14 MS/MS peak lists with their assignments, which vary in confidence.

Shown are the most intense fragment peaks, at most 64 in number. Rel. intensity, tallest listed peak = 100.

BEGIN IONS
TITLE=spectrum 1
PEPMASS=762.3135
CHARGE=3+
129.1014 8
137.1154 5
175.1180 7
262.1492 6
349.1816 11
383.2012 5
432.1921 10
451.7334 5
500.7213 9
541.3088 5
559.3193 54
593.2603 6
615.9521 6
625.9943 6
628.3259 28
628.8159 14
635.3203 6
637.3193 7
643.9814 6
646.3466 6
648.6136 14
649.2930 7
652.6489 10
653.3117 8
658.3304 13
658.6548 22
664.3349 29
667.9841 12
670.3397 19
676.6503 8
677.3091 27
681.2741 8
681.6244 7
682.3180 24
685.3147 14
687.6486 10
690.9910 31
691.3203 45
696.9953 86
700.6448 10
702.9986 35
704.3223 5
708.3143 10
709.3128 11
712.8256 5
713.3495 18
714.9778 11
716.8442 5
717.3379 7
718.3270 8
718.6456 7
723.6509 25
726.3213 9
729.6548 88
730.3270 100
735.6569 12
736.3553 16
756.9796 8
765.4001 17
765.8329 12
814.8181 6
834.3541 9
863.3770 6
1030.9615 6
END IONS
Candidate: DKPRS[+79.9663]TS[+79.9663]PAGQHHS[+79.9663]PISSR, 70% or DKPRST[+79.9663]S[+79.9663]PAGQHHS[+79.9663]PISSR, 20% or DKPRS[+79.9663]T[+79.9663]SPAGQHHS[+79.9663]PISSR, 5%
Too few site-determining ions to place the modification firmly.
Protein: Zinc finger CCCH domain-containing protein 13 (ZC3H13, Q5T200) | Protein positions: 312-330 | Taxon: Homo sapiens | Observed mass: 2283.919 Da
Ions assigned (best match): 175.12 (y1) | 262.15 (y2) | 349.18 (y3) | 559.32 (y5) | 726.32 (y6) | 863.38 (y7) | 432.19 (y7(2+)) | 500.72 (y8(2+)) | 593.26 (y10(2+)) | 677.31 (y12(2+)) | 681.27 (y17(3+)) | 541.31 (y5-H2O) | 708.31 (y6-H2O) | 765.40 (y7-H3PO4) | 383.20 (y7-H3PO4(2+)) | 451.73 (y8-H3PO4(2+)) | 834.35 (b7-H3PO4) | 814.82 (b14-H3PO4(2+)) | 729.65 (parent-H3PO4(3+))

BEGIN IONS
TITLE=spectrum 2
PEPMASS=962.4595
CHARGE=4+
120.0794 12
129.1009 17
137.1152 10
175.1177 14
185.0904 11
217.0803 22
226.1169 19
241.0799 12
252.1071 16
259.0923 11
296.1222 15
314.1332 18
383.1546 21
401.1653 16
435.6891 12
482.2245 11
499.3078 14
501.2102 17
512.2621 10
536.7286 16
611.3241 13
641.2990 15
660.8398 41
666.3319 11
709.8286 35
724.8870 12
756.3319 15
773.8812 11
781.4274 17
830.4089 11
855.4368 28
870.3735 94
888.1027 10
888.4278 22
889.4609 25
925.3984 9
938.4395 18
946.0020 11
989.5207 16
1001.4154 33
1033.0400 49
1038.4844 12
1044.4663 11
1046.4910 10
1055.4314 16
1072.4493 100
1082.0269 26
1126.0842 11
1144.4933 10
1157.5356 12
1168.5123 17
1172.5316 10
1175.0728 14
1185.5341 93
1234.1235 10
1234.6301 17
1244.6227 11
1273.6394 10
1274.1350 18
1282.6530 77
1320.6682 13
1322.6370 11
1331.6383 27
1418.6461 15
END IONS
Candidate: HNLFEDNMALPSESVSSLTDLKPPTGSNQAS[+79.9663]PARR, 85% or HNLFEDNMALPSESVSSLTDLKPPTGS[+79.9663]NQASPARR, 10%
Too few site-determining ions to place the modification firmly.
Modifications: phosphorylation on S31 | Chemical formula: C159H257N48O59PS | Bond coverage: 16 of 34 | Protein: Protein Niban 1 (NIBAN1, Q9BZQ8) | Protein positions: 566-600 | Taxon: Homo sapiens | Observed mass: 3845.809 Da
Ions assigned (best match): 175.12 (y1) | 499.31 (y4) | 1418.65 (y13) | 709.83 (y13(2+)) | 773.88 (y14(2+)) | 830.41 (y15(2+)) | 938.44 (y17(2+)) | 1082.03 (y20(2+)) | 1175.07 (y22(2+)) | 1331.64 (y25(2+)) | 888.10 (y25(3+)) | 252.11 (b2) | 512.26 (b4) | 641.30 (b5) | 756.33 (b6) | 870.37 (b7) | 435.69 (b7(2+)) | 1001.42 (b8) | 501.21 (b8(2+)) | 1072.45 (b9) | 536.73 (b9(2+)) | 1185.53 (b10) | 1320.67 (y13-H3PO4) | 660.84 (y13-H3PO4(2+)) | 724.89 (y14-H3PO4(2+)) | 781.43 (y15-H3PO4(2+)) | 889.46 (y17-H3PO4(2+)) | 946.00 (y18-H3PO4(2+)) | 989.52 (y19-H3PO4(2+)) | 1033.04 (y20-H3PO4(2+)) | 1126.08 (y22-H3PO4(2+)) | 1234.12 (y24-H3PO4(2+)) | 1274.14 (y24-H2O(2+)) | 1282.65 (y25-H3PO4(2+)) | 1322.64 (y25-H2O(2+)) | 1055.43 (b9-NH3) | 1168.51 (b10-NH3) | 1044.47 (a9) | 1157.54 (a10) | 185.09 (int. PS) | 217.08 (int. SE) | 296.12 (int. PSE-H2O) | 314.13 (int. PSE) | 401.17 (int. PSES) | 120.08 (imm F) | 888.43 (y25(3+) M+1) | 1234.63 (y24-H3PO4(2+) M+1)

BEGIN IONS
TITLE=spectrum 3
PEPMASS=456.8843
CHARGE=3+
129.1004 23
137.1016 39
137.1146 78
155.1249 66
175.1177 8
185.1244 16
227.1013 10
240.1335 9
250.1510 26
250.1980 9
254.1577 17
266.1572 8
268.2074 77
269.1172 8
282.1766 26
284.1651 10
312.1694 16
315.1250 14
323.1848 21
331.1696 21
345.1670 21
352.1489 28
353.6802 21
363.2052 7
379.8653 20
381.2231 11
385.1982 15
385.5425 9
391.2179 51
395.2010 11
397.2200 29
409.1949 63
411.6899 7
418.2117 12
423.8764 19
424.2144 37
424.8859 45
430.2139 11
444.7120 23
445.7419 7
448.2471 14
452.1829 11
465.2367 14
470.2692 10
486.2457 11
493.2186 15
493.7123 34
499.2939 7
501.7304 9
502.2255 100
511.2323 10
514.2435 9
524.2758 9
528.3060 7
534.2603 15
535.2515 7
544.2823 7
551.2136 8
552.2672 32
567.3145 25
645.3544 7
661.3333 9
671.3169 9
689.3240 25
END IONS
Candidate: R[+10.0083]SASAS[+79.9663]HQADIK[+8.0142], 50% or R[+10.0083]SAS[+79.9663]ASHQADIK[+8.0142], 35% or R[+10.0083]S[+79.9663]ASASHQADIK[+8.0142], 10%
Too few site-determining ions to place the modification firmly.
Protein: Delta(14)-sterol reductase LBR (LBR, Q14739) | Protein positions: 96-107 | Taxon: Homo sapiens | Observed mass: 1367.631 Da
Ions assigned (best match): 155.12 (y1) | 268.21 (y2) | 551.21 (b10(2+)) | 137.11 (y1-H2O) | 250.20 (y2-H2O) | 465.24 (b5-H2O) | 552.27 (b6-H3PO4) | 689.32 (b7-H3PO4) | 345.17 (b7-H3PO4(2+)) | 409.19 (b8-H3PO4(2+)) | 444.71 (b9-H3PO4(2+)) | 502.23 (b10-H3PO4(2+)) | 315.13 (int. QAD) | 452.18 (int. HQAD)

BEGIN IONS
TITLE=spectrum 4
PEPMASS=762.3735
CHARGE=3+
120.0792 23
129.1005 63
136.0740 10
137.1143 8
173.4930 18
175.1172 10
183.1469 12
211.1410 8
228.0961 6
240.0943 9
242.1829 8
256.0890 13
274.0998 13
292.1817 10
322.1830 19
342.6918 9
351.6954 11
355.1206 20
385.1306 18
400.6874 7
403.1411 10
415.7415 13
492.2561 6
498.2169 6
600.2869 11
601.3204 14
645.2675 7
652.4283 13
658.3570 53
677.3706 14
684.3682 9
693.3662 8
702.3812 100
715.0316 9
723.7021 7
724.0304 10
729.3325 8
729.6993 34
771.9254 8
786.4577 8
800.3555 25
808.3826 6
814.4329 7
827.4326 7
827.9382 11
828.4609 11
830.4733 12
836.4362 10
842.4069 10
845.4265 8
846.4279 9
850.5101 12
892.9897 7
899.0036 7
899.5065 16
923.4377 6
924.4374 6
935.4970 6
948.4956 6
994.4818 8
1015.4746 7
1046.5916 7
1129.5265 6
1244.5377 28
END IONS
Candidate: DGTELELKENDIKPLTS[+79.9663]FR, 80% or DGTELELKENDIKPLT[+79.9663]SFR, 20%
Too few site-determining ions to place the modification firmly.
Protein: Delta(14)-sterol reductase LBR (LBR, Q14739) | Protein positions: 43-61 | Taxon: Homo sapiens | Observed mass: 2284.099 Da
Ions assigned (best match): 175.12 (y1) | 322.18 (y2) | 800.36 (y6) | 400.69 (y6(2+)) | 724.03 (y18(3+)) | 274.10 (b3) | 403.14 (b4) | 645.27 (b6) | 1015.47 (b9) | 1129.53 (b10) | 1244.54 (b11) | 492.26 (y4-H3PO4) | 702.38 (y6-H3PO4) | 351.70 (y6-H3PO4(2+)) | 830.47 (y7-H3PO4) | 415.74 (y7-H3PO4(2+)) | 771.93 (y13-H3PO4(2+)) | 836.44 (y14-H3PO4(2+)) | 892.99 (y15-H3PO4(2+)) | 256.09 (b3-H2O) | 385.13 (b4-H2O) | 498.22 (b5-H2O) | 729.70 (parent-H3PO4(3+)) | 183.15 (int. PL-CO) | 211.14 (int. PL) | 242.18 (int. LK) | 120.08 (imm F)

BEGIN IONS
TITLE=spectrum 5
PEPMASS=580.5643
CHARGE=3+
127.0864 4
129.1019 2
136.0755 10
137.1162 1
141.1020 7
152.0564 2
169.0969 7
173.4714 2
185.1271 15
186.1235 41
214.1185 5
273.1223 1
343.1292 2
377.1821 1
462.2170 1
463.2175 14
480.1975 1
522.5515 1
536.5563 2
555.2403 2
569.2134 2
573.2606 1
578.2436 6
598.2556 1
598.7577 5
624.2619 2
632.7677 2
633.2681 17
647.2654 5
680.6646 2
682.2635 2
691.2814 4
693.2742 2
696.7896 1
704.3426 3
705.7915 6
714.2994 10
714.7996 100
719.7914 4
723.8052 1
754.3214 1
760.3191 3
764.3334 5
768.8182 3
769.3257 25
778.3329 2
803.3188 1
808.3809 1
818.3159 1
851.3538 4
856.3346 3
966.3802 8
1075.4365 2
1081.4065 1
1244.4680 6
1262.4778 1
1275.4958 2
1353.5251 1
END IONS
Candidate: NVYS[+79.9663]SSR[+10.0083]YDDYDR[+10.0083], 95%
Modifications: phosphorylation on S4, a heavy SILAC label on R7 and a heavy SILAC label on R13 | Chemical formula: C57[13C]12H99N12[15N]8O30P | Bond coverage: 9 of 12 | Protein: Serine/arginine-rich splicing factor 10 (SRSF10, O75494) | Protein positions: 103-115 | Taxon: Homo sapiens | Observed mass: 1738.671 Da
Ions assigned: 185.13 (y1) | 463.22 (y3) | 578.24 (y4) | 693.27 (y5) | 856.33 (y6) | 555.24 (y8(2+)) | 598.76 (y9(2+)) | 682.26 (y10(2+)) | 214.12 (b2) | 377.18 (b3) | 633.27 (y10-H3PO4(2+)) | 714.80 (y11-H3PO4(2+)) | 764.33 (y12-H3PO4(2+)) | 186.12 (a2) | 136.08 (imm Y)

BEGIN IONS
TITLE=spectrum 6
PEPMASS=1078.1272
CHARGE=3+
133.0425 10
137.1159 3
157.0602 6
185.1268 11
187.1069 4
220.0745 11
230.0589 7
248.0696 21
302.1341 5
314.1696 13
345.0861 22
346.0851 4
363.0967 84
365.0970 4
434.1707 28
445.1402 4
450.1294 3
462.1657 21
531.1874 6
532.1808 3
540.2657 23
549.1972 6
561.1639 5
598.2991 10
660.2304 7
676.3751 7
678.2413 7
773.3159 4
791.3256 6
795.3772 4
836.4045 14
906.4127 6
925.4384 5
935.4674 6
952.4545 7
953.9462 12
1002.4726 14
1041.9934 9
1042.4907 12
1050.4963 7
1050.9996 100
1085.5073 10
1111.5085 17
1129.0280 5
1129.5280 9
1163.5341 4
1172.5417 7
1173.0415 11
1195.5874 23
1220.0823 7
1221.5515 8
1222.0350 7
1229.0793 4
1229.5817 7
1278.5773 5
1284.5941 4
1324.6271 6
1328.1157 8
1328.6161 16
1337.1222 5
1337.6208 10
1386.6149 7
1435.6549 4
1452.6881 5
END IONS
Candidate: C[+57.0215]SDVSELSSS[+79.9663]PPGPYHQEPYVC[+57.0215]K[+8.0142]PEER[+10.0083], 95%
Modifications: carbamidomethylation on C1, phosphorylation on S10, carbamidomethylation on C22, a heavy SILAC label on K23 and a heavy SILAC label on R27 | Chemical formula: C121[13C]12H201N30[15N]6O51PS2 | Bond coverage: 20 of 26 | Protein: 5'-AMP-activated protein kinase subunit beta-1 (PRKAB1, Q9Y478) | Protein positions: 173-199 | Taxon: Homo sapiens | Observed mass: 3231.360 Da
Ions assigned: 185.13 (y1) | 314.17 (y2) | 540.27 (y4) | 676.38 (y5) | 836.40 (y6) | 935.47 (y7) | 1195.59 (y9) | 598.30 (y9(2+)) | 1324.63 (y10) | 1452.69 (y11) | 795.38 (y12(2+)) | 925.44 (y14(2+)) | 953.95 (y15(2+)) | 1002.47 (y16(2+)) | 1051.00 (y17(2+)) | 1435.65 (y24(2+)) | 248.07 (b2) | 363.10 (b3) | 462.17 (b4) | 549.20 (b5) | 678.24 (b6) | 791.33 (b7) | 1041.99 (y17-H2O(2+)) | 1042.49 (y17-NH3(2+)) | 1085.51 (y18-H3PO4(2+)) | 1129.03 (y19-H3PO4(2+)) | 1172.54 (y20-H3PO4(2+)) | 1229.08 (y21-H3PO4(2+)) | 1337.12 (y23-H3PO4(2+)) | 230.06 (b2-H2O) | 345.09 (b3-H2O) | 531.19 (b5-H2O) | 660.23 (b6-H2O) | 773.32 (b7-H2O) | 133.04 (a1) | 220.07 (a2) | 434.17 (a4) | 187.11 (int. VS) | 302.13 (int. SDV) | 346.09 (b3-H2O M+1) | 1129.53 (y19-H3PO4(2+) M+1) | 1173.04 (y20-H3PO4(2+) M+1) | 1229.58 (y21-H3PO4(2+) M+1) | 1337.62 (y23-H3PO4(2+) M+1)

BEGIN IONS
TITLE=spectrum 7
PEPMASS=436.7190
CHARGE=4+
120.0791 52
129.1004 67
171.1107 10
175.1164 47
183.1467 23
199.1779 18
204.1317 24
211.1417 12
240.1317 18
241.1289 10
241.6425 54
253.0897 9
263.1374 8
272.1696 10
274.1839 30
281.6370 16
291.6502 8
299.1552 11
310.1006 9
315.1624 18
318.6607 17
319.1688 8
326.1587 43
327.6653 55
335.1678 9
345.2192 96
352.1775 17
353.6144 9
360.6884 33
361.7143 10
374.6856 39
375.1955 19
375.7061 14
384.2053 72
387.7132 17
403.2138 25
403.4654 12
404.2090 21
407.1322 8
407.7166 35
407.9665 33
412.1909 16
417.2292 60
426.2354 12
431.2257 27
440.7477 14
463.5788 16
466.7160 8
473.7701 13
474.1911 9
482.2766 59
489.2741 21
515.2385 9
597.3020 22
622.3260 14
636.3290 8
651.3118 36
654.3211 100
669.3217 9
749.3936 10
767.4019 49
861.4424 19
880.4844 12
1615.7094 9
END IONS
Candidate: EKERGS[+79.9663]PLLGDHAVR, 99%
Modifications: phosphorylation on S6 | Chemical formula: C70H119N24O26P | Bond coverage: 9 of 14 | Protein: Protein FAM117A (FAM117A, Q9C073) | Protein positions: 173-187 | Taxon: Homo sapiens | Observed mass: 1742.847 Da
Ions assigned: 175.12 (y1) | 274.18 (y2) | 345.22 (y3) | 482.28 (y4) | 241.64 (y4(2+)) | 597.30 (y5) | 299.16 (y5(2+)) | 654.32 (y6) | 327.67 (y6(2+)) | 767.40 (y7) | 384.21 (y7(2+)) | 880.48 (y8) | 440.75 (y8(2+)) | 489.27 (y9(2+)) | 318.66 (y6-H2O(2+)) | 749.39 (y7-H2O) | 240.13 (b2-H2O) | 263.14 (b4-H2O(2+)) | 291.65 (b5-H2O(2+)) | 669.32 (b6-H3PO4) | 335.17 (b6-H3PO4(2+)) | 171.11 (int. LG) | 183.15 (int. PL-CO) | 211.14 (int. PL) | 253.09 (int. DH)

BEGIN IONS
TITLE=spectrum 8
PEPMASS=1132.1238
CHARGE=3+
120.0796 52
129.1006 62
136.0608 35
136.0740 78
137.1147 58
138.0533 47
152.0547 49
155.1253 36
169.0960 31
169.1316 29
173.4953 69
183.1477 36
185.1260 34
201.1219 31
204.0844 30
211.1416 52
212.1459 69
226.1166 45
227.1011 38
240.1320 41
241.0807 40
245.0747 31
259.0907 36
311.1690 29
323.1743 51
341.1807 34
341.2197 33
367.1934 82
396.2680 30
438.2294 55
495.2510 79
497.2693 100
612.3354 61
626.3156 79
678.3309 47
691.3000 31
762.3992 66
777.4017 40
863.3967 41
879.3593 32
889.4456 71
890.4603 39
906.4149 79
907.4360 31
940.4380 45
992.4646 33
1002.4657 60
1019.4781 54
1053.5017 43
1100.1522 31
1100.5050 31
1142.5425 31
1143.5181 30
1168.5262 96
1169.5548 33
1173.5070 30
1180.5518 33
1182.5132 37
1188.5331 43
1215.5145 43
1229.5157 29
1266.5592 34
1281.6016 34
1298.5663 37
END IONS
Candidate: VR[+10.0083]EPGEVEFDIEEDYT[+79.9663]T[+79.9663]DEDMVEGVEGK[+8.0142], 60% or VR[+10.0083]EPGEVEFDIEEDY[+79.9663]T[+79.9663]TDEDMVEGVEGK[+8.0142], 25% or VR[+10.0083]EPGEVEFDIEEDY[+79.9663]TT[+79.9663]DEDMVEGVEGK[+8.0142], 15%
Too few site-determining ions to place the modification firmly.
Protein: Histone lysine demethylase PHF8 (PHF8, Q9UPP1) | Protein positions: 690-717 | Taxon: Homo sapiens | Observed mass: 3393.350 Da
Ions assigned (best match): 155.13 (y1) | 212.15 (y2) | 341.18 (y3) | 497.27 (y5) | 626.32 (y6) | 1100.51 (y10) | 1215.51 (y11) | 678.33 (b6) | 777.40 (b7) | 906.41 (b8) | 1053.50 (b9) | 1168.53 (b10) | 1281.60 (b11) | 137.11 (y1-H2O) | 323.17 (y3-H2O) | 240.13 (y5-H2O(2+)) | 1298.57 (y12-H3PO4) | 120.08 (imm F) | 136.07 (imm Y)

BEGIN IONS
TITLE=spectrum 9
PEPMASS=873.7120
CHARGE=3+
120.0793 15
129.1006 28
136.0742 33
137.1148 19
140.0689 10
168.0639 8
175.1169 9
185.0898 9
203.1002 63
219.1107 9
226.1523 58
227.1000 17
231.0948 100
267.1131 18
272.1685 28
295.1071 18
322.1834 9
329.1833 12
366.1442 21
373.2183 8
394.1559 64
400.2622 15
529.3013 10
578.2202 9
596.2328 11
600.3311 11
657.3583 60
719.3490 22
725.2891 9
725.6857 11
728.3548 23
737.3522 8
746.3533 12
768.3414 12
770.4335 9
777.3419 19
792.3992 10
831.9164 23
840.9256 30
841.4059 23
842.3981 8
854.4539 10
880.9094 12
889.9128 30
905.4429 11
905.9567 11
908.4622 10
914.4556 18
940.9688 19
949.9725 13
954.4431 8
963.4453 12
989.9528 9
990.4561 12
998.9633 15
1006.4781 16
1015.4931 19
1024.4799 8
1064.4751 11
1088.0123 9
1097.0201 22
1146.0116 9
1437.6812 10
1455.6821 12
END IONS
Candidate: TEYMAFPKPFESS[+79.9663]S[+79.9663]SIGAEKPR, 30% or TEYMAFPKPFES[+79.9663]SS[+79.9663]SIGAEKPR, 20% or TEYMAFPKPFES[+79.9663]SSS[+79.9663]IGAEKPR, 15% or TEYMAFPKPFESS[+79.9663]SS[+79.9663]IGAEKPR, 15% or something else, 20%
Too few site-determining ions to place the modification firmly.
Observed mass: 2618.114 Da
Ions assigned (best match): 175.12 (y1) | 272.17 (y2) | 400.26 (y3) | 529.30 (y4) | 657.36 (y6) | 329.18 (y6(2+)) | 770.43 (y7) | 1024.48 (y9) | 231.09 (b2) | 394.16 (b3) | 596.23 (b5) | 777.34 (y14-H3PO4(2+)) | 889.91 (y16-H3PO4(2+)) | 963.45 (y17-H3PO4(2+)) | 998.96 (y18-H3PO4(2+)) | 1146.01 (y20-H3PO4(2+)) | 578.22 (b5-H2O) | 725.29 (b6-H2O) | 203.10 (a2) | 219.11 (int. AF) | 226.15 (int. PK) | 267.11 (int. YM-CO) | 295.11 (int. YM) | 366.14 (int. YMA) | 373.22 (int. FPK) | 120.08 (imm F) | 136.07 (imm Y)

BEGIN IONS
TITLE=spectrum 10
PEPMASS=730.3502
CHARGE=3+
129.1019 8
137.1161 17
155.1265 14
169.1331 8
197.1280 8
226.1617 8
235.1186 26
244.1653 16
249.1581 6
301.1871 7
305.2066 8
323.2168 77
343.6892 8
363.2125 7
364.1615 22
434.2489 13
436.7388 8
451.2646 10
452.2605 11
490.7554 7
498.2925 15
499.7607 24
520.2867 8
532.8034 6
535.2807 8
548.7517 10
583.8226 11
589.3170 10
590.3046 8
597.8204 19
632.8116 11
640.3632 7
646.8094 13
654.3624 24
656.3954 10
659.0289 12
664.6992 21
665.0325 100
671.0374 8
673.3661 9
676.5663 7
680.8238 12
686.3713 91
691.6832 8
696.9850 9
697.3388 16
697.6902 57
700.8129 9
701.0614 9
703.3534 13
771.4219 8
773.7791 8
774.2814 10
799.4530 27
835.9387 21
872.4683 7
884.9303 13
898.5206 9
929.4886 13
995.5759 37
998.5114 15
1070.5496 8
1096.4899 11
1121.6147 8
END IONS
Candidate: VR[+10.0083]ANS[+79.9663]K[+8.0142]SEGS[+79.9663]PVLPHEPAK[+8.0142], 75% or VR[+10.0083]ANSK[+8.0142]S[+79.9663]EGS[+79.9663]PVLPHEPAK[+8.0142], 20%
Too few site-determining ions to place the modification firmly.
Protein: TRAF2 and NCK-interacting protein kinase (TNIK, Q9UKE5) | Protein positions: 760-778 | Taxon: Homo sapiens | Observed mass: 2188.029 Da
Ions assigned (best match): 155.13 (y1) | 226.16 (y2) | 323.22 (y3) | 452.26 (y4) | 589.32 (y5) | 686.37 (y6) | 343.69 (y6(2+)) | 799.45 (y7) | 898.52 (y8) | 995.58 (y9) | 498.29 (y9(2+)) | 451.26 (b4) | 137.12 (y1-H2O) | 305.21 (y3-H2O) | 434.25 (y4-H2O) | 532.80 (y10-H3PO4(2+)) | 1121.61 (y11-H3PO4) | 249.16 (b2-NH3) | 520.29 (b5-H3PO4) | 656.40 (b6-H3PO4) | 872.47 (b8-H3PO4) | 436.74 (b8-H3PO4(2+)) | 929.49 (b9-H3PO4) | 1096.49 (b10-H3PO4) | 548.75 (b10-H3PO4(2+)) | 646.81 (b12-H3PO4(2+)) | 703.35 (b13-H3PO4(2+)) | 884.93 (b16-H3PO4(2+)) | 697.69 (parent-H3PO4(3+)) | 169.13 (int. PV-CO) | 197.13 (int. PV) | 235.12 (int. PH) | 364.16 (int. PHE) | 673.37 (int. PVLPHE)

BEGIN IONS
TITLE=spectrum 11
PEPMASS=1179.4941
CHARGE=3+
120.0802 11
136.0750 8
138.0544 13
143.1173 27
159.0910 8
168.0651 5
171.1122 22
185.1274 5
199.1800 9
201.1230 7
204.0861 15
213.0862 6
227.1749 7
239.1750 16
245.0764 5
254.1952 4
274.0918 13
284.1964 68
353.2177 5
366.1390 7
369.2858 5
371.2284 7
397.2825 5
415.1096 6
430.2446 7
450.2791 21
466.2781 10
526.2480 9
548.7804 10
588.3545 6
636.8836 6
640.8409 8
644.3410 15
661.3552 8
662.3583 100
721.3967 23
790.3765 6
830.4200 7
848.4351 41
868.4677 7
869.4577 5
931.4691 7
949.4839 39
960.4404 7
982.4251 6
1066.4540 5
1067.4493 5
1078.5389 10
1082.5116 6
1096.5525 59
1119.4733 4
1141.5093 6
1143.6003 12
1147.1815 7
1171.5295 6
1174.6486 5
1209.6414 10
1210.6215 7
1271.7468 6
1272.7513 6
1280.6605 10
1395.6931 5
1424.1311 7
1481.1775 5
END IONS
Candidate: unidentified
Observed mass: 3535.460 Da

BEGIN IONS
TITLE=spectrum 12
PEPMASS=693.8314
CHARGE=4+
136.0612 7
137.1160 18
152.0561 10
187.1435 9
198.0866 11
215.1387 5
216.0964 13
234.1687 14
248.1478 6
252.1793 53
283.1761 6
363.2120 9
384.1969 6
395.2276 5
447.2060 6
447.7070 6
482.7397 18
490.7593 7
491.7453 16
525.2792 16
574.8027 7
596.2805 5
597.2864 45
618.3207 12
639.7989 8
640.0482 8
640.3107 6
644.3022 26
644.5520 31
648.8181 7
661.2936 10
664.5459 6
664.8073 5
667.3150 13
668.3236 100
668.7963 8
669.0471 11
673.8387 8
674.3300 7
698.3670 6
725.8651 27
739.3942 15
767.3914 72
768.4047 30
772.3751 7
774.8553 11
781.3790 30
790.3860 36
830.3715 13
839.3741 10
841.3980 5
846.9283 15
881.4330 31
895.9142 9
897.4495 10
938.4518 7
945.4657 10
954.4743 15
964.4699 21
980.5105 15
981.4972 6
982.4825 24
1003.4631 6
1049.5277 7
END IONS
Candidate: R[+10.0083]LDSDAVNTIESQSVS[+79.9663]PDHNK[+8.0142]EPK[+8.0142], 98%
Modifications: a heavy SILAC label on R1, phosphorylation on S16, a heavy SILAC label on K21 and a heavy SILAC label on K24 | Chemical formula: C92[13C]18H181N26[15N]8O46P | Bond coverage: 11 of 23 | Protein: tRNA dimethylallyltransferase (TRIT1, Q9H3H1) | Protein positions: 428-451 | Taxon: Homo sapiens | Observed mass: 2771.296 Da
Ions assigned: 252.18 (y2) | 980.51 (y8) | 490.76 (y8(2+)) | 667.32 (y11(2+)) | 774.86 (y13(2+)) | 839.37 (y14(2+)) | 895.91 (y15(2+)) | 1003.46 (y17(2+)) | 395.23 (b3) | 597.29 (b5) | 668.32 (b6) | 767.39 (b7) | 384.20 (b7(2+)) | 881.43 (b8) | 982.48 (b9) | 491.75 (b9(2+)) | 137.12 (y1-H2O) | 234.17 (y2-H2O) | 363.21 (y3-H2O) | 1049.53 (y9-H3PO4) | 574.80 (y10-H3PO4(2+)) | 618.32 (y11-H3PO4(2+)) | 725.87 (y13-H3PO4(2+)) | 790.39 (y14-H3PO4(2+)) | 830.37 (y14-H2O(2+)) | 846.93 (y15-H3PO4(2+)) | 897.45 (y16-H3PO4(2+)) | 954.47 (y17-H3PO4(2+)) | 964.47 (b9-H2O) | 482.74 (b9-H2O(2+)) | 739.39 (a7) | 187.14 (int. TI-CO) | 198.09 (int. NT-H2O) | 215.14 (int. TI) | 216.10 (int. NT) | 768.40 (b7 M+1) | 981.50 (y8 M+1)

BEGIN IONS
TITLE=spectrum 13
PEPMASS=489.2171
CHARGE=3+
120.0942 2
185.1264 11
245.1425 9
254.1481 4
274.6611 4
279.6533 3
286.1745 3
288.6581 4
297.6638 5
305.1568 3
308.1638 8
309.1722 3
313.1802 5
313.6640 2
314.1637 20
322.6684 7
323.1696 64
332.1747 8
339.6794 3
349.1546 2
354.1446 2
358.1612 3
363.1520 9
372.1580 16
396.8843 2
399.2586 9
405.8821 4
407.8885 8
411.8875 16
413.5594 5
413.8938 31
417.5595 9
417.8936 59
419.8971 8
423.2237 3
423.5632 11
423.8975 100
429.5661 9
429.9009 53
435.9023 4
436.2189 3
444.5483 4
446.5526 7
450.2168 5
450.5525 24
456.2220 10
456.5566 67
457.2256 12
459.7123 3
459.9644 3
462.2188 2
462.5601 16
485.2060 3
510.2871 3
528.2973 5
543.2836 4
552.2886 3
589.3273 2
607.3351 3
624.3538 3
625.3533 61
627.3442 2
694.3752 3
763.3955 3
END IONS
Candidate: R[+10.0083]SS[+79.9663]R[+10.0083]SS[+79.9663]PELTR[+10.0083], 50% or R[+10.0083]SSR[+10.0083]S[+79.9663]S[+79.9663]PELTR[+10.0083], 35% or R[+10.0083]S[+79.9663]SR[+10.0083]SS[+79.9663]PELTR[+10.0083], 10%
Too few site-determining ions to place the modification firmly.
Protein: Serine/arginine repetitive matrix protein 2 (SRRM2, Q9UQ35) | Protein positions: 1689-1699 | Taxon: Homo sapiens | Observed mass: 1464.629 Da
Ions assigned (best match): 185.13 (y1) | 286.17 (y2) | 399.26 (y3) | 528.30 (y4) | 625.35 (y5) | 313.18 (y5(2+)) | 254.15 (b2) | 510.29 (y4-H2O) | 694.38 (y6-H3PO4) | 323.17 (b3-H3PO4) | 245.14 (b4-H3PO4(2+)) | 288.66 (b5-H3PO4(2+)) | 372.16 (b6-H3PO4(2+)) | 485.21 (b8-H3PO4(2+)) | 456.56 (parent-H3PO4(3+))

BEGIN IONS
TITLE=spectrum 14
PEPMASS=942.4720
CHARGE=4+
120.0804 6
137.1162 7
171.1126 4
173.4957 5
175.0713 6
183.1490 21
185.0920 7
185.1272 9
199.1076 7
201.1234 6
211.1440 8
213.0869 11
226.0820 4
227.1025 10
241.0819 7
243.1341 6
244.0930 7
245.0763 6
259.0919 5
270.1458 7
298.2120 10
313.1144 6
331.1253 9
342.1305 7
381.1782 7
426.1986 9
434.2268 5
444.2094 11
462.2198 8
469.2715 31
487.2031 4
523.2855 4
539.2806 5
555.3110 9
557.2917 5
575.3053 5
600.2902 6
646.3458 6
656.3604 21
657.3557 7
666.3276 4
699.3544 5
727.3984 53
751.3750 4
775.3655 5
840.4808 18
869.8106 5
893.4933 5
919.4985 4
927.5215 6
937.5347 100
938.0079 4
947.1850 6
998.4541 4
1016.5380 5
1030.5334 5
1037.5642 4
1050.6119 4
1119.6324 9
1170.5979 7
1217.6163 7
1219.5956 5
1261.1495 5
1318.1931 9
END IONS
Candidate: no reliable match
Observed mass: 3765.859 Da

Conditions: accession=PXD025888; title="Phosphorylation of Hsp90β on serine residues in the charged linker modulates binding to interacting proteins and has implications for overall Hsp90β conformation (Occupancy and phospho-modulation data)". Source species: Homo sapiens. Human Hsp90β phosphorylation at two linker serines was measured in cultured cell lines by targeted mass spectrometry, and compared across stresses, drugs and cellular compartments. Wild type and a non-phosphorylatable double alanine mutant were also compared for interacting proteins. Acquisition instrument: Orbitrap Fusion.